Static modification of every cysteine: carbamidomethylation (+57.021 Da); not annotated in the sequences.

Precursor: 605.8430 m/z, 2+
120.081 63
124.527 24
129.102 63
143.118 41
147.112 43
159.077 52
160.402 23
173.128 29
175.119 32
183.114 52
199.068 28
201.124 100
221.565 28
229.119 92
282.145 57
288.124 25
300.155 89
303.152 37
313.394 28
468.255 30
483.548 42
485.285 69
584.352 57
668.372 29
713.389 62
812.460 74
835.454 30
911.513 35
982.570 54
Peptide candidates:
#1 EVAVVEVPNVR (99%)
Modifications: none
Elemental formula: C53H91N15O17
Backbone bonds with an ion: 7 of 10
Taxon: Aspergillus fumigatus
Neutral mass: 1209.671 Da
Order not fixed by the main ion series: E1-V2, P8-V10
Assigned peaks:
175.12	y1
485.29	y4
584.35	y5
713.39	y6
812.46	y7
982.57	y9
229.12	b2
300.16	b3
468.26	y4-NH3
282.15	b3-H2O
201.12	a2

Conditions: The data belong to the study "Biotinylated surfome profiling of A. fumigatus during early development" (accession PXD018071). Taxon: Aspergillus fumigatus CEA10. The sample: strain: CEA10; extract: SDS buffer extract. The proteins underwent trypsin digestion. Run on Q Exactive HF.